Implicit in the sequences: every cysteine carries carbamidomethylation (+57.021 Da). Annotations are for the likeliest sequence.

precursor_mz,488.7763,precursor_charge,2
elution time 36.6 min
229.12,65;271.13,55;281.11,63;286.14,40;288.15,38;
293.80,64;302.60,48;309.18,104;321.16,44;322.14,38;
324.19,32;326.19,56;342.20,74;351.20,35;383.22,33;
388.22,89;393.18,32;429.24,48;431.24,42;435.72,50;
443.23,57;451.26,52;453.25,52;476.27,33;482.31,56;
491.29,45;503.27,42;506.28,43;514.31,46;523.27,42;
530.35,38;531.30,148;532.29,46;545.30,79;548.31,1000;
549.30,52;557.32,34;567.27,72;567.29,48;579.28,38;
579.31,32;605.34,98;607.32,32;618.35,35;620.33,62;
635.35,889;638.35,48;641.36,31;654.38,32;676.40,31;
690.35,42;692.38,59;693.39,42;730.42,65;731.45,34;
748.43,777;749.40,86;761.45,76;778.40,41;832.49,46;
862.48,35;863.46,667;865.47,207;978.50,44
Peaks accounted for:
y3 451.26
y4 548.31
y5 635.35
y6 748.43
y7 863.46
b2 229.12
b3 342.20
b4 429.24
y2-NH3 321.16
y5-H2O++ 309.18
b3-H2O 324.19
Sequence: IDLSPLYR
Match confidence: very high
Chemical formula: C45H73N11O13
Calculated monoisotopic mass: 975.5389 Da
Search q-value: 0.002
Source protein: Small heat shock protein (CCNA_02341, A0A0H3CAF1)
Residues: 4-11
Species: Caulobacter vibrioides
Order not shown by the fragments: L6-R8

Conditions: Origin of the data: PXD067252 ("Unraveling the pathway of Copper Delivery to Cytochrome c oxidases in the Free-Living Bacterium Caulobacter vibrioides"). The sample was taken from Caulobacter vibrioides NA1000. Protein digestion was performed with trypsin. Spectrometer: timsTOF Pro.